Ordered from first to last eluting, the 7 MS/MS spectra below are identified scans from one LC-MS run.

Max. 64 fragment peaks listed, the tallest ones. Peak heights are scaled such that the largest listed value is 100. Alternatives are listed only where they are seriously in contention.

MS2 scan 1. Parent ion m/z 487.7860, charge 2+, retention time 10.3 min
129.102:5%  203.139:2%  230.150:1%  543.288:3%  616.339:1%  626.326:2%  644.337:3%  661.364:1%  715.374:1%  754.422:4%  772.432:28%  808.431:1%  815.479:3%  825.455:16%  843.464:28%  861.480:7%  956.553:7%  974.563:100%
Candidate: REKETKAL
Chance of being right: 0.99
Explained intensity: 89%
What each peak is: {"203.139": "y2", "230.150": "int. TK", "543.288": "b4", "616.339": "a5", "626.326": "b5-H2O", "644.337": "b5", "754.422": "b6-H2O", "772.432": "b6", "815.479": "a7", "825.455": "b7-H2O", "843.464": "b7", "974.563": "parent"}

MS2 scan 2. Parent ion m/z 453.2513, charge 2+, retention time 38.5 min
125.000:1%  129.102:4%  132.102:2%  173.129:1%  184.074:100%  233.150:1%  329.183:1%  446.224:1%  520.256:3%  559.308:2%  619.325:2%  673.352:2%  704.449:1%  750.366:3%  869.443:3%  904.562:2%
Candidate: KETSINTL
Chance of being right: 0.85
Alternatives: VTSGTINTI (prob. 0.05)
Explained intensity: 7%
From protein: G patch domain-containing protein 2-like (GPATCH2L, Q9NWQ4)
Residues: 328-335
What each peak is for the leading candidate: {"132.102": "y1", "233.150": "y2", "329.183": "y3-H2O", "446.224": "b4", "559.308": "b5", "673.352": "b6"}

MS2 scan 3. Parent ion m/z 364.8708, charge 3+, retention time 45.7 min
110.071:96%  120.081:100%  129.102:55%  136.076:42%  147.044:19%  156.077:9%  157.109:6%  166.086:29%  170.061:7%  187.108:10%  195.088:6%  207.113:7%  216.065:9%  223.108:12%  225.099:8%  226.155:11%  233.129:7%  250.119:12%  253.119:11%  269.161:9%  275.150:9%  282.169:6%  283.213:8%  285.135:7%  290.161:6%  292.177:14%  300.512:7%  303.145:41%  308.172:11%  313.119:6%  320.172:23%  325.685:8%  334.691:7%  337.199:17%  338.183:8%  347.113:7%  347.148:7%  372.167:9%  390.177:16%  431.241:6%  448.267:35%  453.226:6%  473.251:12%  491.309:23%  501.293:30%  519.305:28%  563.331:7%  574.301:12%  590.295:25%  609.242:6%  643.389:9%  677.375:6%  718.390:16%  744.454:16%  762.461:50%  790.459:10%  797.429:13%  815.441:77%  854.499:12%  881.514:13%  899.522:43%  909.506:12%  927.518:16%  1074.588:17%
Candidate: RYKATGLHF
Chance of being right: 0.99
Explained intensity: 55%
From protein: Ras GTPase-activating-like protein IQGAP1 (IQGAP1, P46940)
Residues: 102-110
What each peak is: {"110.071": "imm(H)", "120.081": "imm(F)", "136.076": "imm(Y)", "166.086": "y1", "285.135": "y2-H2O", "292.177": "a2", "303.145": "y2", "308.172": "int. GLH", "320.172": "b2", "431.241": "b3-NH3", "448.267": "b3", "473.251": "y4", "491.309": "a4", "501.293": "b4-H2O", "519.305": "b4", "574.301": "y5", "677.375": "b6", "762.461": "a7", "790.459": "b7", "899.522": "a8", "909.506": "b8-H2O", "927.518": "b8"}

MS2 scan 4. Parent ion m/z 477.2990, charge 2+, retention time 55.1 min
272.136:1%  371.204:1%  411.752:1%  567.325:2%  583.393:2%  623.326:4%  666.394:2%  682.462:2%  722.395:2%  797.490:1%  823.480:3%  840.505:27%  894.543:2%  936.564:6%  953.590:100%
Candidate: RDVPVVRL
Chance of being right: 0.90
Explained intensity: 72%
From protein: Exostosin-2 (EXT2, Q93063)
Residues: 64-71
What each peak is: {"272.136": "b2", "371.204": "b3", "411.752": "b7^2+", "567.325": "b5", "583.393": "y5", "666.394": "b6", "682.462": "y6", "797.490": "y7", "953.590": "parent"}

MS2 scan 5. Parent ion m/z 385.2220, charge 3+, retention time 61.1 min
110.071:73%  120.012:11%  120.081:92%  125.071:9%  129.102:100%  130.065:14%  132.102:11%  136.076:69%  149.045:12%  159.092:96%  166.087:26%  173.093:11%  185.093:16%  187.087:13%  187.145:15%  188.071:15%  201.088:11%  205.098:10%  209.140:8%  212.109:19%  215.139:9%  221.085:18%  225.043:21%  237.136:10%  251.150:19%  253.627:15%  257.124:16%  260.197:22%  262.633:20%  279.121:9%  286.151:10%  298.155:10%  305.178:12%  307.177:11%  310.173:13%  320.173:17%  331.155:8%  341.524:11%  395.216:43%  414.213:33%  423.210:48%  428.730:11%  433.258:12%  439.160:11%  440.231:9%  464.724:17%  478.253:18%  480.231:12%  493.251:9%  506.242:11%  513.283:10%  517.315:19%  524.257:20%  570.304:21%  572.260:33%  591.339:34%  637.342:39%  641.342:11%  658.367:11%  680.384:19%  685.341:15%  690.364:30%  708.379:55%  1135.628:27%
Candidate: REHTLAWKL
Chance of being right: 0.99
Explained intensity: 38%
From protein: Trifunctional purine biosynthetic protein adenosine-3 (GART, P22102)
Residues: 13-21
What each peak is: {"110.071": "imm(H)", "132.102": "y1", "159.092": "imm(W)", "212.109": "b3^2+", "253.627": "b4-H2O^2+", "260.197": "y2", "262.633": "b4^2+", "286.151": "b2", "310.173": "b5-H2O^2+", "395.216": "a3", "423.210": "b3", "517.315": "y4", "524.257": "b4", "637.342": "b5", "680.384": "a6", "690.364": "b6-H2O", "708.379": "b6"}

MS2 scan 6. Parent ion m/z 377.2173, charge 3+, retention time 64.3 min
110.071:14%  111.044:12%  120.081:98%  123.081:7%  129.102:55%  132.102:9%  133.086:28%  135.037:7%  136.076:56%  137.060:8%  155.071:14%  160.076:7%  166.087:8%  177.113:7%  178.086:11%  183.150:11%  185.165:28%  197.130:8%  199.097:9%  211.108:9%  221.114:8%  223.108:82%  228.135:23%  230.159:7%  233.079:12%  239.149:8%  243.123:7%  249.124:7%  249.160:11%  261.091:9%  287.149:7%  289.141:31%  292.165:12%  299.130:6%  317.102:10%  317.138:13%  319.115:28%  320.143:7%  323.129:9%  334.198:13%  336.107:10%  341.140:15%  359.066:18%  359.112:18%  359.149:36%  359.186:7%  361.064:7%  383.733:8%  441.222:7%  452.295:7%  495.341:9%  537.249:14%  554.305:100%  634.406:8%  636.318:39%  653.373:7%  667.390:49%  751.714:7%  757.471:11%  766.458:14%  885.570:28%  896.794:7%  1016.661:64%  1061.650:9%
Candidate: SYLVIHERI
Chance of being right: 0.99
Explained intensity: 28%
From protein: Zinc finger protein 607 (ZNF607, Q96SK3)
Residues: 462-470
What each peak is: {"110.071": "imm(H)", "132.102": "y1", "136.076": "imm(Y)", "223.108": "a2", "334.198": "y5^2+", "383.733": "y6^2+", "554.305": "y4", "667.390": "y5", "766.458": "y6"}

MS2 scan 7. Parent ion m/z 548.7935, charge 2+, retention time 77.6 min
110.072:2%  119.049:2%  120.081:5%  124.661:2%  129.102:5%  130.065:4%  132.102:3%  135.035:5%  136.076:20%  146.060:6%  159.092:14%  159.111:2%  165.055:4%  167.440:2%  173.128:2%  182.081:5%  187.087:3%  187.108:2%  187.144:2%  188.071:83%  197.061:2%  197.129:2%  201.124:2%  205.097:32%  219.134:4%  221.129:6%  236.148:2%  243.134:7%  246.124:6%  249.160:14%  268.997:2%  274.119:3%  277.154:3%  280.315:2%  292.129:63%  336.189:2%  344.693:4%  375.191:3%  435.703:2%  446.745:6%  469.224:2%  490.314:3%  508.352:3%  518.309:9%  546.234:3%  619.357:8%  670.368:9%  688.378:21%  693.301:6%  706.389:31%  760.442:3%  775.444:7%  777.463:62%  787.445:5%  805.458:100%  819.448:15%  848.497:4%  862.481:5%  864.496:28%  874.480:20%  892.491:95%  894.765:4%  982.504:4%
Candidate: RYVVTSVSW
Chance of being right: 0.99
Explained intensity: 68%
From protein: Eukaryotic translation initiation factor 3 subunit B (EIF3B, P55884)
Residues: 664-672
What each peak is: {"136.076": "imm(Y)", "159.092": "imm(W)", "159.111": "int. SV-CO", "173.128": "int. VT-CO", "187.087": "y1-H2O", "187.108": "int. SV", "201.124": "int. VT", "205.097": "y1", "274.119": "y2-H2O", "292.129": "y2", "344.693": "b6-H2O^2+", "375.191": "int. TSVS", "446.745": "b8^2+", "490.314": "a4", "518.309": "b4", "619.357": "b5", "688.378": "b6-H2O", "706.389": "b6", "777.463": "a7", "787.445": "b7-H2O", "805.458": "b7", "864.496": "a8", "874.480": "b8-H2O", "892.491": "b8"}

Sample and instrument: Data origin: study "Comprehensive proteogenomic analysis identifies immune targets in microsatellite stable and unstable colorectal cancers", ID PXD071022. The material is from Homo sapiens. Sample conditions: material: primary tumor tissue (large intestine); clinical group: colorectal adenocarcinoma; extract: HLA class I peptides (W6/32 immunoprecipitation). These peptides were analyzed without prior protease digestion. The experiment used Orbitrap Ascend as its mass spectrometer.